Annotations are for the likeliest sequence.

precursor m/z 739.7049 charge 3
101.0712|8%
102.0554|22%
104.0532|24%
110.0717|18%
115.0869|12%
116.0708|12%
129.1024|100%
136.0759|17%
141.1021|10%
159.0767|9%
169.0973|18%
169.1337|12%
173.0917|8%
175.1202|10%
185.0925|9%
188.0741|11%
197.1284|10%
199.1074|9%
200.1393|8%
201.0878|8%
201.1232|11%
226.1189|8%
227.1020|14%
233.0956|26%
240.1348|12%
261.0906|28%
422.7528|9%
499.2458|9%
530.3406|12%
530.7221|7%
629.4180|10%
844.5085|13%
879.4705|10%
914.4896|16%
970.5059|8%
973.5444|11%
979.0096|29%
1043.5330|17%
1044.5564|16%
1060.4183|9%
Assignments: 979.0096 = y17 2+, 261.0906 = b2, 233.0956 = a2, 104.0532 = imm. M, 102.0554 = imm. E, 1043.5330 = y18 2+, 914.4896 = y16 2+, 844.5085 = y7, 530.3406 = y4, 973.5444 = y8, 175.1202 = y1, 629.4180 = y5, 422.7528 = y7 2+, 101.0712 = imm. Q, 200.1393 = y3-NH3 2+, 970.5059 = y17-NH3 2+, 530.7221 = b9 2+
Likeliest peptide: MEEAQERADIAESQVNKLR (very high)
Molecular formula: C90H153N29O34S
Error: +3.3 ppm
Matched intensity: 42%
Backbone bonds with an ion: 9 of 18

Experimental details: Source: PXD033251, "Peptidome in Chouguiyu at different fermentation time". Taxon: Siniperca chuatsi. Fish homogenised in 0.01 M HCl, ethanol precipitation of protein, desalting, lyophilisation, Oasis HLB and MCX cleanup; Easy-nLC 1200 C18 90 min gradient, Q Exactive HF-X positive mode, m/z 350-1500, data-dependent top-20 MS/MS. Experimental condition: material: fermented fish (Chouguiyu); treatment: spontaneous fermentation; time: 8 days fermentation; extract: peptide extract (0.01 M HCl, ethanol deproteinised). The peptides went into the measurement without being digested by a protease. The technique used to fragment the peptides was HCD.